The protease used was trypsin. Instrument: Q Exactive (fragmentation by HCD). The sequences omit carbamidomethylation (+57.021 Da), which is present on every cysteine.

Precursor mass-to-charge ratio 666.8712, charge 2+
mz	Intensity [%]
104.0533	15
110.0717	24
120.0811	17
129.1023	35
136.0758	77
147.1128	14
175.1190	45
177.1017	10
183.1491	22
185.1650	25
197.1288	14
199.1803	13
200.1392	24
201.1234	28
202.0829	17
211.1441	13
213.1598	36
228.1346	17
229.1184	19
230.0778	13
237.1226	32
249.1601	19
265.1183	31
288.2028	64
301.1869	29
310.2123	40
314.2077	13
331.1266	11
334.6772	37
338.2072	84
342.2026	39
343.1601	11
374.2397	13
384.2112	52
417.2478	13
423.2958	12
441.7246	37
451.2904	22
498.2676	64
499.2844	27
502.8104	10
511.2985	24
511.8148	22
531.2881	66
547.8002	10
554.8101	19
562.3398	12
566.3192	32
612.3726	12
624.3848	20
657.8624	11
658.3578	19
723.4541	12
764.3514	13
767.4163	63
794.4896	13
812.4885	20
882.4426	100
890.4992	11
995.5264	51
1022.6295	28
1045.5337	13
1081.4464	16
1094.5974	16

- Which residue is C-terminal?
  R = arginine.

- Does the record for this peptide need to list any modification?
  Yes, it is modified: cyclisation to pyroglutamate on the N-terminus.

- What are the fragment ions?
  {"imm. H": 110.0717, "y1": 175.1190, "a2": 197.1288, "int(LD-CO)": 201.1234, "int(LD)": 229.1184, "y2": 288.2028, "a3": 310.2123, "y5^2": 334.6772, "b3": 338.2072, "int(ILD)": 342.2026, "y6^2": 384.2112, "y3": 417.2478, "a4": 423.2958, "y7^2": 441.7246, "b4": 451.2904, "y8^2": 498.2676, "y4": 531.2881, "y9^2": 554.8101, "b5": 566.3192, "prec-H2O^2": 657.8624, "prec-NH3^2": 658.3578, "y6": 767.4163, "y7": 882.4426, "y8": 995.5264, "b9": 1045.5337}

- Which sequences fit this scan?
  [Gln->pyro-Glu]-QLILDVHNELR
Probability: 90%

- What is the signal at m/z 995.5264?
  m/z 995.5264 = y8; the last 8 residues (LDVHNELR), charge 1+.